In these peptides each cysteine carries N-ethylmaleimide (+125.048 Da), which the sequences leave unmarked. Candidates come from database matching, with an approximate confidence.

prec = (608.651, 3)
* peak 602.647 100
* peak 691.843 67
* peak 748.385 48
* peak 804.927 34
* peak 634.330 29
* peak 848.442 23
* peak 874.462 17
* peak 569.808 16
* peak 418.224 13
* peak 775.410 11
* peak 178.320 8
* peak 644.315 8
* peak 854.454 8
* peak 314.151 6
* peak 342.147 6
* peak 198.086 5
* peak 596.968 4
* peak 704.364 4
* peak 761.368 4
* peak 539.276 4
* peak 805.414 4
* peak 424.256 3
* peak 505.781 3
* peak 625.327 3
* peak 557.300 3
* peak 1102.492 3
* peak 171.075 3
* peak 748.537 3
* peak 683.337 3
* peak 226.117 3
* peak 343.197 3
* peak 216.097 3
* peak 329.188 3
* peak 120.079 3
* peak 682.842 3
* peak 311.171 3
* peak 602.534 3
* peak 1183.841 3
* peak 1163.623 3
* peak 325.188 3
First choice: QSIIDEQRPLPEGWR (weak, 50%); QSILDEQRPLPEGWR (weak, 50%)
The sequence fits with Ile and with Leu.
Fragment annotation for the leading candidate: 602.647 = p-H2O+++; 691.843 = y11++; 748.385 = y12++; 804.927 = y13++; 634.330 = y10++; 848.442 = y14++; 569.808 = y9++; 418.224 = y3+; 644.315 = y5+; 854.454 = y7+; 314.151 = y5-NH3++; 198.086 = b2-H2O+; 539.276 = b5-H2O+; 424.256 = b4-H2O+; 505.781 = y8++; 625.327 = y10-H2O++; 683.337 = y11-NH3++; 216.097 = b2+; 682.842 = y11-H2O++; 311.171 = b3-H2O+

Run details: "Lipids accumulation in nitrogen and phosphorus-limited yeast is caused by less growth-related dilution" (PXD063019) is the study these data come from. Species listed for the study: Yarrowia lipolytica and Rhodotorula toruloides. Conditions of this sample: strain: IFO0880; material: cells; method: label-free data-dependent acquisition, Orbitrap Fusion Lumos. The proteins underwent trypsin digestion. Dissociation method: HCD.